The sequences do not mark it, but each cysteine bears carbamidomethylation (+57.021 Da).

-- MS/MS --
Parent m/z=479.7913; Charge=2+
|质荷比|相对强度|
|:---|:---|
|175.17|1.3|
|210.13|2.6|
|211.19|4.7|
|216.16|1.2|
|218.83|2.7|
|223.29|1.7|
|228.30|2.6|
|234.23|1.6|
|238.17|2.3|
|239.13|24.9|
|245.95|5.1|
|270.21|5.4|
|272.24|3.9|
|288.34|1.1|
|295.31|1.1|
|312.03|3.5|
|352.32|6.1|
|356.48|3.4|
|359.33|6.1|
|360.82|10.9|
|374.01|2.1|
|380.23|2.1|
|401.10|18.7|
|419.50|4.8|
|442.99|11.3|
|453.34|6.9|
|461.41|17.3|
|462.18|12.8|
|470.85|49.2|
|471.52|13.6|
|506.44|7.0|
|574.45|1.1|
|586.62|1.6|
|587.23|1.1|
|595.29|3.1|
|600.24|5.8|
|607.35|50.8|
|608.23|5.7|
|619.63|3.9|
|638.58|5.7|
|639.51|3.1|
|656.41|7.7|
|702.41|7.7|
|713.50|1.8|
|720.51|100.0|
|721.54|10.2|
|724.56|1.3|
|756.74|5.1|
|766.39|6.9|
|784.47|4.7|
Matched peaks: 175.17 -> y1 +R, 359.33 -> y3 +IA, 506.44 -> y4 +M[Oxidation], 607.35 -> y5 +T, 720.51 -> y6 +L, 360.82 -> y6 2+, 239.13 -> b2 +[Delta:H(2)C(2)]-VL, 352.32 -> b3 +L, 453.34 -> b4 +T, 600.24 -> b5 +M[Oxidation], 713.50 -> b6 +I, 784.47 -> b7 +A, 702.41 -> y6-H2O, 766.39 -> b7-H2O, 211.19 -> a2, 470.85 -> prec-H2O 2+, 608.23 -> y5 M+1, 721.54 -> y6 M+1
Possible peptides:
* [Delta:H(2)C(2)]-VLLTM[Oxidation]IAR - moderate, 80%
Precursor neutral mass: 957.568 Da

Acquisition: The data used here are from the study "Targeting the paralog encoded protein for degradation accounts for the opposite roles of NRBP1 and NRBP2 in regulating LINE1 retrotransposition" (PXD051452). The specimen is from Homo sapiens. Experimental condition: strain: MCF-7; material: cells; extract: immunoprecipitate, in-gel trypsin digest. The digesting enzyme was trypsin. Expect fragment mass errors of up to 0.5 m/z.